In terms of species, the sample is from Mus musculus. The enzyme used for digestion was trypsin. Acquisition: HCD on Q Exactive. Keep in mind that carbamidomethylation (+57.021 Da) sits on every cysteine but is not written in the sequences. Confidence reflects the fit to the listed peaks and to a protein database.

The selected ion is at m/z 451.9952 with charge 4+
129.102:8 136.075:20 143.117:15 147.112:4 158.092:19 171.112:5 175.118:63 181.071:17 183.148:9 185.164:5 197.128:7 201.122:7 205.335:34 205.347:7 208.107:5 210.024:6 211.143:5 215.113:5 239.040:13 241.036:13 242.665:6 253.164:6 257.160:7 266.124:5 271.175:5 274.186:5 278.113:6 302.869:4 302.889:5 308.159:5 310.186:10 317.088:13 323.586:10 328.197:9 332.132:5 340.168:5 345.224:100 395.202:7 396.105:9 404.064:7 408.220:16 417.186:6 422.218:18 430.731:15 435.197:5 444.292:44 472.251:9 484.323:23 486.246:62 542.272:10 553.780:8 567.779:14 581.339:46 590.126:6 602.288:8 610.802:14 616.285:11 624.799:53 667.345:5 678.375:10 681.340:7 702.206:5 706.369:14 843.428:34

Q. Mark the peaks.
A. y1+ +R = 175.118, y3+ +GL = 345.224, y4+ +V = 444.292, b5+ = 706.369, b6+ +H = 843.428, b6++ = 422.218, b7++ +Q = 486.246, b8++ +Y = 567.779, b9++ +N = 624.799, b10++ +I = 681.340, y1-NH3+ = 158.092, y2-NH3+ = 271.175, y3-NH3+ = 328.197, b2-NH3+ = 253.164, b9-NH3++ = 616.285, a5+ = 678.375, internal-GL-CO = 143.117, internal-GL = 171.112, internal-HQ = 266.124, internal-YN = 278.113, internal-LHQY = 542.272, immonium Y = 136.075

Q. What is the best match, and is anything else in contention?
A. LRYCLHQYNIVGLR (confidence 0.99)